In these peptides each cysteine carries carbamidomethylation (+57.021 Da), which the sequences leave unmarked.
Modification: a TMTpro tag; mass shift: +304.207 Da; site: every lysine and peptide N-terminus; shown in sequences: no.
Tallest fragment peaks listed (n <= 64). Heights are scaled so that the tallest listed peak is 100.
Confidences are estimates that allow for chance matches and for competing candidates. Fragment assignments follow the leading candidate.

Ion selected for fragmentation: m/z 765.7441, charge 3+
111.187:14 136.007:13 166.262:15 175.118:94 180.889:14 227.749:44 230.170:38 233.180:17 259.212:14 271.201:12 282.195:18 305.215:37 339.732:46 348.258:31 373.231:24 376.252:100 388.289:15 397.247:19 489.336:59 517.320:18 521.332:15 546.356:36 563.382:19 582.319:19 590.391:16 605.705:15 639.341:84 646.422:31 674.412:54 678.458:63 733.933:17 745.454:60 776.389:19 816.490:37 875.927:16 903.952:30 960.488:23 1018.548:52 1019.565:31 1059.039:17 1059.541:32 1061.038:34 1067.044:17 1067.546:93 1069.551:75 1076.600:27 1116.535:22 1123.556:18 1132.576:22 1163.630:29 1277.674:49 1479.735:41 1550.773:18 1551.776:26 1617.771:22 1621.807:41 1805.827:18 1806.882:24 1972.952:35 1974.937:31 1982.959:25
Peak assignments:
y1 +R 175.118
y3 +AK 678.458
y3(2+) 339.732
y4(2+) +D 397.247
y7 +GPE 1076.600
y8 +S 1163.630
y8(2+) 582.319
y9 +N 1277.674
y9(2+) 639.341
y11 +SD 1479.735
y12 +A 1550.773
y13 +A 1621.807
y15 +GQ 1806.882
y15(2+) 903.952
y16(2+) +L 960.488
b1 +A 376.252
b2 +L 489.336
b3 +G 546.356
b4 +Q 674.412
b5 +A 745.454
b6 +A 816.490
b8 +SD 1018.548
b14 1617.771
y2-NH3 590.391
a1 348.258
a4 646.422
cleaved tag 305.215
y12 13C 1551.776
Best match: ALGQAASDNSGPEDAKR (confidence 0.99)
Modified residues: only the fixed ones | Chemical formula: C83[13C]14H161N25[15N]4O34 | Precursor mass error: -0.3 ppm | Explained intensity: 59% | Residues whose order the peaks leave open: S7-D8, G11-E13, A15-K16

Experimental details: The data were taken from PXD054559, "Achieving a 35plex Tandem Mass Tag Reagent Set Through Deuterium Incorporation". The sample was taken from Homo sapiens. Sample conditions: material: cells. Digestion of the proteins employed trypsin. Precursors were fragmented using HCD.